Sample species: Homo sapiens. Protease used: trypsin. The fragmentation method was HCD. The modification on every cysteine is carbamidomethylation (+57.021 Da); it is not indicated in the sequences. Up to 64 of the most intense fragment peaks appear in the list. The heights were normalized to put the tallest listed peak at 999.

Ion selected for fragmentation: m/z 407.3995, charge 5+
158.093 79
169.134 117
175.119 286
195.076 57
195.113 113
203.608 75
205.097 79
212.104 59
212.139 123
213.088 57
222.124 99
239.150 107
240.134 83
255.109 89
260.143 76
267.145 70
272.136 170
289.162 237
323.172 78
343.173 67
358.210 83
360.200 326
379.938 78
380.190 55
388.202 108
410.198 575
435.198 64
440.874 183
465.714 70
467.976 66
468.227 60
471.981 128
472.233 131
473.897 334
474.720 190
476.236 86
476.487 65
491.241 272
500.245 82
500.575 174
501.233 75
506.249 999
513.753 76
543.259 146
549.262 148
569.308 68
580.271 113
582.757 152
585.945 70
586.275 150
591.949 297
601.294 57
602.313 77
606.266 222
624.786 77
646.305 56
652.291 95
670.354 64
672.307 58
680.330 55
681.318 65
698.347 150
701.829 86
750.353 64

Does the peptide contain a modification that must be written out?
No modifications to list.

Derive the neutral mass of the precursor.
With 1.00728 as the proton mass, (m/z − 1.00728) × 5 = 2031.961 Da.

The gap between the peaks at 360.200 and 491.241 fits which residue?
The gap equals 131.041 and corresponds to methionine (M), which has a residue mass of 131.040.

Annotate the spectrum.
158.093	y1-NH3
175.119	y1
260.143	b2
272.136	y2-NH3
289.162	y2
343.173	y3-NH3
360.200	y3
388.202	b3
410.198	y7++
440.874	y11+++
465.714	y8-H2O++
473.897	y12+++
474.720	y8++
491.241	y4
506.249	y13+++
549.262	y14+++
569.308	PVRSE internal
582.757	y10++
591.949	y15+++
606.266	y5
652.291	y11-NH3++
698.347	PVRSEE internal
701.829	y12-NH3++
750.353	y13-NH3++

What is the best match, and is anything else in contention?
MKQEPVRSEEGRDMANR
Confidence: 99%

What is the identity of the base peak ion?
That peak, m/z 506.249, is y13+++: the last 13 residues (PVRSEEGRDMANR), charge 3+.

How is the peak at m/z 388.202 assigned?
m/z 388.202, ion b3, the first 3 residues (MKQ), charge 1+.

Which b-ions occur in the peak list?
b2 and b3.